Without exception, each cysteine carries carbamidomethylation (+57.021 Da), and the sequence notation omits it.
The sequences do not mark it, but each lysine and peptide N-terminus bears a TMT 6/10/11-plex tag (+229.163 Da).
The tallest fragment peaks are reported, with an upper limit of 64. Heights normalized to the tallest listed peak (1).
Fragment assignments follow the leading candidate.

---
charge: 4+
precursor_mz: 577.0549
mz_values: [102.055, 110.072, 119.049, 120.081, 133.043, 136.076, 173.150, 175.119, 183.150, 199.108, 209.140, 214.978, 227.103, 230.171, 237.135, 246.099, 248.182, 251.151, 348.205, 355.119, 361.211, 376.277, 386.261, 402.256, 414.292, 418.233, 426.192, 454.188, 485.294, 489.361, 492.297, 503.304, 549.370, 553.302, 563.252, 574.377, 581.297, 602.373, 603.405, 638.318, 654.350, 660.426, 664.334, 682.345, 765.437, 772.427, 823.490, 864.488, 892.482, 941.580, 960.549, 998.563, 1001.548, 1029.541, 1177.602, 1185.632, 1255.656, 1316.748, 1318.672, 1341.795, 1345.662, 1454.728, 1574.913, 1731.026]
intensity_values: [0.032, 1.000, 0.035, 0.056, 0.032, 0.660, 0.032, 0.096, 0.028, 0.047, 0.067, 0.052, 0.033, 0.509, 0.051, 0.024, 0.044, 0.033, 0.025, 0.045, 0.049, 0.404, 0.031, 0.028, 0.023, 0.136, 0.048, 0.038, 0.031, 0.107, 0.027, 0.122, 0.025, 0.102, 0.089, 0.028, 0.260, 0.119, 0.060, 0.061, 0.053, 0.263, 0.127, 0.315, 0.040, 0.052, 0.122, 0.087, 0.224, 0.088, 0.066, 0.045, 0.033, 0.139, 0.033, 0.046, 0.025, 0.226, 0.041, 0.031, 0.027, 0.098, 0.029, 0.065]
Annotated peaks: 110.072: imm(H), 133.043: imm(C(cam)), 136.076: imm(Y), 199.108: internal-TP, 209.140: internal-HV-CO, 230.171: intact tag, 237.135: internal-HV, 251.151: internal-LH, 348.205: internal-PLH, 355.119: internal-GCH, 361.211: b1, 376.277: y1, 418.233: b2, 454.188: internal-HVGC, 489.361: y2, 553.302: a3, 581.297: b3, 603.405: y3, 654.350: a4, 660.426: y4, 664.334: b4-H2O, 682.345: b4, 823.490: y5, 864.488: a6, 892.482: b6, 960.549: y6, 1001.548: a7, 1029.541: b7, 1177.602: y8, 1185.632: b9, 1345.662: b10
Possible identities: {"MGYTPLHVGCHYGNIK": "99%"}
Elemental formula: C98[13C]8H163N25[15N]2O26S2
Theoretical neutral mass: 2304.1913 Da
Intensity explained: 74%
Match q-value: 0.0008
Protein match: Ankyrin-3 (ANK3, Q12955)
Location: 729-744
Precursor neutral mass: 2304.190 Da

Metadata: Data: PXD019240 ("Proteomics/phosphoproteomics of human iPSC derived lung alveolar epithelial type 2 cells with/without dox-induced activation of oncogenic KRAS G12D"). Species of origin: Homo sapiens. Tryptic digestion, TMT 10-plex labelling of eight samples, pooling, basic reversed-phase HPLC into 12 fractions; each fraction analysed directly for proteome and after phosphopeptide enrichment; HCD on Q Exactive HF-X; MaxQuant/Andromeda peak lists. The protein sample was treated with trypsin for digestion. Recorded on Q Exactive HF-X. The software merged each recognised isotope cluster into one peak at charge 1.